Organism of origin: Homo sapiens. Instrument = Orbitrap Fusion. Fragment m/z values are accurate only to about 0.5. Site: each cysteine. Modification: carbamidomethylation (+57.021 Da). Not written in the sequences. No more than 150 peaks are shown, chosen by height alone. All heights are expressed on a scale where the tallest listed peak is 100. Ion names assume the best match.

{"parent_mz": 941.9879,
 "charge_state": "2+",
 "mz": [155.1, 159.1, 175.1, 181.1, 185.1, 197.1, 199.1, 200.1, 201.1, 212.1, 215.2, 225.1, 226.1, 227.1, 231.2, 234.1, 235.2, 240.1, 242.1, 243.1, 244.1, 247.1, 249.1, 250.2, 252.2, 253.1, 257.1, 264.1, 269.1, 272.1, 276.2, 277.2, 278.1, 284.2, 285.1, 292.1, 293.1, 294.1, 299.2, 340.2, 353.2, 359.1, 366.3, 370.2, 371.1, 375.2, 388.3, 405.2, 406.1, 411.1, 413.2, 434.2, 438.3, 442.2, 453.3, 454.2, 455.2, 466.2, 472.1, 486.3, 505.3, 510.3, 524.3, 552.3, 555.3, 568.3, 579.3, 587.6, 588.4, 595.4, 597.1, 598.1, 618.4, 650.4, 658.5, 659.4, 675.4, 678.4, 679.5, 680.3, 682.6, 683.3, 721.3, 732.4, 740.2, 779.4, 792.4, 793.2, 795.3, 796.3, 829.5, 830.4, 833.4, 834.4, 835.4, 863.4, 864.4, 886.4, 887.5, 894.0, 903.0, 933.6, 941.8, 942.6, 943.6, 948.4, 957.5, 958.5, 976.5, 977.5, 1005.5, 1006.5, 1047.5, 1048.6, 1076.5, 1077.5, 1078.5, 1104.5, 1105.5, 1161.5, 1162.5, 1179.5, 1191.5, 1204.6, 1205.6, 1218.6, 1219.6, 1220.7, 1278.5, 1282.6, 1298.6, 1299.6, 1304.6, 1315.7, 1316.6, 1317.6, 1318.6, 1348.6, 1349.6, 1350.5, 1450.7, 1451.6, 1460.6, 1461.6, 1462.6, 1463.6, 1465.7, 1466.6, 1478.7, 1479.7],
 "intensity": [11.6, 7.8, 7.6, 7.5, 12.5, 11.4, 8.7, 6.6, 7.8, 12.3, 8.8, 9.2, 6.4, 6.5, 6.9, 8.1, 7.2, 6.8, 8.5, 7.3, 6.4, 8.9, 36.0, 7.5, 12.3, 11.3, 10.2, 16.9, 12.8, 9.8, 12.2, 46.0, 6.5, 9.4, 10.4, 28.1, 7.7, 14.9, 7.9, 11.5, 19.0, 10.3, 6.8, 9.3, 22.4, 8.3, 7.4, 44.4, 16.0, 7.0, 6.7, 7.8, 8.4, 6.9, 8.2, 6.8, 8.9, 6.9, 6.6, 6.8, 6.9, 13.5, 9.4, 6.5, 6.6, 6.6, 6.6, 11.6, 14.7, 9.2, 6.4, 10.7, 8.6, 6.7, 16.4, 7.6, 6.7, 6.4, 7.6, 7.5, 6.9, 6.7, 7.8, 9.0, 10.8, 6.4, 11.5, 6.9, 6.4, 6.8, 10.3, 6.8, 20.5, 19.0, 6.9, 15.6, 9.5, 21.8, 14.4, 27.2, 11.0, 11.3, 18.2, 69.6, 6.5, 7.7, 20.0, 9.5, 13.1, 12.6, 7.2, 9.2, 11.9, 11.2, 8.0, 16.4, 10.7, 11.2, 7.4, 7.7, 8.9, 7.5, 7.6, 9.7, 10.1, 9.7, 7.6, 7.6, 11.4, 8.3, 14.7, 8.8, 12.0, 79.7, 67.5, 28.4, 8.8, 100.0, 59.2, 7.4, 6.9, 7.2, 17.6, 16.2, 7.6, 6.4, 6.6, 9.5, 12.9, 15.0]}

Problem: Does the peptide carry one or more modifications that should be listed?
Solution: Yes. What should be reported: a heavy SILAC label on K17.

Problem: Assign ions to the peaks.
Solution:
* 155.1 = y1+
* 269.1 = y2+
* 340.2 = y3+
* 453.3 = y4+
* 524.3 = y5+
* 595.4 = y6+
* 732.4 = y7+
* 829.5 = y8+
* 886.4 = y9+
* 957.5 = y10+
* 1104.5 = y11+
* 1218.6 = y12+
* 1315.7 = y13+
* 658.5 = y13++
* 1478.7 = y14+
* 277.2 = b2+
* 405.2 = b3+
* 568.3 = b4+
* 779.4 = b6+
* 1298.6 = y13-NH3+
* 388.3 = b3-NH3+
* 249.1 = a2+
* 406.1 = b3+ 13C
* 830.4 = y8+ 13C
* 887.5 = y9+ 13C
* 958.5 = y10+ 13C
* 1105.5 = y11+ 13C
* 1219.6 = y12+ 13C
* 1299.6 = y13-NH3+ 13C
* 1316.6 = y13+ 13C

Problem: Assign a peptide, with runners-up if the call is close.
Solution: LYQYPNFAGPHAALANK[+8.0142]
How sure: 0.99

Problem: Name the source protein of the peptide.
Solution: Eukaryotic translation initiation factor 2A (EIF2A, Q9BY44), residues 200 to 216.

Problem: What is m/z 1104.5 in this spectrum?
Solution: m/z 1104.5 is identified as y11+, representing the last 11 residues (FAGPHAALANK), charge 1+.